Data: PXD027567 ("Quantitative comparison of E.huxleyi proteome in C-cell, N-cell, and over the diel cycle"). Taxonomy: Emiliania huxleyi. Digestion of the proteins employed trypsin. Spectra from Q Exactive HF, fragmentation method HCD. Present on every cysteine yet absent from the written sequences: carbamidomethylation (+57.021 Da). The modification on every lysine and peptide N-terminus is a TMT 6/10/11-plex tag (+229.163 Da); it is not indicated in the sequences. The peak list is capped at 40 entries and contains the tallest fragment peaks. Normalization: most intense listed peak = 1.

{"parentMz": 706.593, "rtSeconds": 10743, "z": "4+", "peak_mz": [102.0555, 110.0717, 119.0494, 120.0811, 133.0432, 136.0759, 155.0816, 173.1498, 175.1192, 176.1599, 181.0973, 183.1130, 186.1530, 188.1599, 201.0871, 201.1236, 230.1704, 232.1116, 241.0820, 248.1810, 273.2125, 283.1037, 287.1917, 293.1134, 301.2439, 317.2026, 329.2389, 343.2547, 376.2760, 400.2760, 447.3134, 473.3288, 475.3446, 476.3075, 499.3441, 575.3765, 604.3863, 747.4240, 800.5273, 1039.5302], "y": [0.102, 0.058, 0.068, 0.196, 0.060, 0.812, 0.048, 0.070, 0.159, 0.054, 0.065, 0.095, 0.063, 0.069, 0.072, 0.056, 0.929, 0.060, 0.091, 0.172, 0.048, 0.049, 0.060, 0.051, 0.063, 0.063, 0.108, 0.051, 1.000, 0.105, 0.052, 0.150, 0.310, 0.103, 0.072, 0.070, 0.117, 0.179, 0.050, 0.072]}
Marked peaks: {"y1 +K": 376.2760, "y2 +V": 475.3446, "y3 +E": 604.3863, "b1 +V": 329.2389, "b2 +F": 476.3075, "b3 +V": 575.3765, "b5 +GD": 747.4240, "b7 +YE": 1039.5302, "a1": 301.2439, "internal-EA": 201.0871, "internal-YE": 293.1134, "Imm-E": 102.0555, "Imm-F": 120.0811, "Imm-C(cam)": 133.0432, "Imm-Y": 136.0759, "tag ion": 230.1704}
Ranked matches:
* VFVGDYEYCVEEGNEAEEVK 90%
Modifications: only the fixed ones
Explained intensity: 70%